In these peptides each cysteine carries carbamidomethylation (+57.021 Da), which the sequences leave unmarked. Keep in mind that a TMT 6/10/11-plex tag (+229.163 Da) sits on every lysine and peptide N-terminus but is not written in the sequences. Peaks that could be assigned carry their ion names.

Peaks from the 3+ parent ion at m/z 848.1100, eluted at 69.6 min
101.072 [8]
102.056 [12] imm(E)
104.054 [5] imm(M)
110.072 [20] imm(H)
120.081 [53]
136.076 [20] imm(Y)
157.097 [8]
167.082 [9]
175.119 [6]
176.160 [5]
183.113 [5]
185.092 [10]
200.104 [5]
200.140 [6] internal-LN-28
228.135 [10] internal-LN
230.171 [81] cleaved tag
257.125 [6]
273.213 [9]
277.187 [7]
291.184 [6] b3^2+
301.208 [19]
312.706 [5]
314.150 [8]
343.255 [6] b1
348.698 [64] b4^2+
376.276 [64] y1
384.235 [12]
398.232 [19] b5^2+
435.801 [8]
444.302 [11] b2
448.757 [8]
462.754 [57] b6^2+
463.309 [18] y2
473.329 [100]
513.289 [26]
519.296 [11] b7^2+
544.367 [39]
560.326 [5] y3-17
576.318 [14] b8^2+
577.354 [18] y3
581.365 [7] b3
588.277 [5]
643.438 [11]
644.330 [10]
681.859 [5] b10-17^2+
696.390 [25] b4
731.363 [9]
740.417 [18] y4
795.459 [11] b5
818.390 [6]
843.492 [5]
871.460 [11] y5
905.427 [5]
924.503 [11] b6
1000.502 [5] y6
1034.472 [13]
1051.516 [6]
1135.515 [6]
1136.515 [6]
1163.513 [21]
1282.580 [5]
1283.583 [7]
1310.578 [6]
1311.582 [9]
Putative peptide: LTHDVELNLDYEMYNSK 0.90
Elemental formula: C107[13C]8H178N24[15N]2O36S; Error: +10.0 ppm; Matched intensity: 53%; Backbone bonds with an ion: 14 of 16; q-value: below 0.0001; From protein: Transferrin receptor protein 1 (Tfrc, Q62351); Organism: Mus musculus; Order not fixed by the main ion series: L9-Y11

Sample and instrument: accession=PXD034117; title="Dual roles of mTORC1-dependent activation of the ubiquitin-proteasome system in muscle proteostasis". In terms of species, the sample is from Mus musculus. The sample: material: skeletal muscle. The digesting enzyme was trypsin. Spectra were acquired on Q Exactive HF.